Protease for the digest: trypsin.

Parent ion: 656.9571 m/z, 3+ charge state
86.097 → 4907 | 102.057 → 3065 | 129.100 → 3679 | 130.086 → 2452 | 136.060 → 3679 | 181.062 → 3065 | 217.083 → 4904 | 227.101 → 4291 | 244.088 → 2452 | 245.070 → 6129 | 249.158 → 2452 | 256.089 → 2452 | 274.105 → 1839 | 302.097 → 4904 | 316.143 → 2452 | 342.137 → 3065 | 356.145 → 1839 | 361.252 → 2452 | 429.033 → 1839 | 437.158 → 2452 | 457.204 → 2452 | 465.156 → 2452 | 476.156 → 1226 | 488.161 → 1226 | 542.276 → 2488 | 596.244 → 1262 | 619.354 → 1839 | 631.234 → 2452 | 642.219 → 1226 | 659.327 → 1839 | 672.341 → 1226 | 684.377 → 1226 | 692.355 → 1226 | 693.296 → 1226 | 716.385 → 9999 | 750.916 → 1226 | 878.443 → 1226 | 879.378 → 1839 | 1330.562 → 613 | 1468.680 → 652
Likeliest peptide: DEGYISDTGDAEPEETLK - probable
Modified residues: none | Formula: C82H125N19O37 | Monoisotopic mass: 1967.8484 Da | Precursor mass error: +0.6 ppm | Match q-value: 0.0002 | Precursor neutral mass: 1967.849 Da | Residues the ladder does not order: D1-E2, I5-E12, T16-K18
Annotation:
immonium L/I: 86.097
immonium E: 102.057
y1-H2O: 129.100
y1-NH3: 130.086
a2: 217.083
internal-EP: 227.101
internal-GDA: 244.088
b2: 245.070
a3: 274.105
b3: 302.097
internal-EPE: 356.145
y3: 361.252
b4: 465.156
y5: 619.354
y6: 716.385